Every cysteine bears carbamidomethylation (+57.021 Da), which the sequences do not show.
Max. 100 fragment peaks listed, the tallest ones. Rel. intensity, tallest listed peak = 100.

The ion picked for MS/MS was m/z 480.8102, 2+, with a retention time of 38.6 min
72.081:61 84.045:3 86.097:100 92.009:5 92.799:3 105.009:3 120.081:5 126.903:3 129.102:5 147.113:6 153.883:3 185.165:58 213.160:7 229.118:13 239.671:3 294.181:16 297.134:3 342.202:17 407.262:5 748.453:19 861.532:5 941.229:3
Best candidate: VIDLLLFK
Match probability: 0.99
Other possibilities: none found
Error: +0.3 ppm
Intensity explained: 92%
Residues whose order the peaks leave open: D3-L5
Explained peaks: 86.10 (Imm-L/I) | 72.08 (Imm-V) | 185.17 (a2) | 748.45 (y6) | 342.20 (int(IDL)) | 294.18 (y2) | 229.12 (int(ID)) | 213.16 (b2) | 147.11 (y1) | 407.26 (y3) | 129.10 (y1-H2O) | 120.08 (Imm-F) | 861.53 (y7)

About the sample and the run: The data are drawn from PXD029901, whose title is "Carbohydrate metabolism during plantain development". Source species: Musa AAB Group. Sample conditions: material: fruit pulp; extract: phenol extraction, ammonium acetate precipitation, tryptic digest. The protein sample was treated with trypsin for digestion. Recorded on Q Exactive.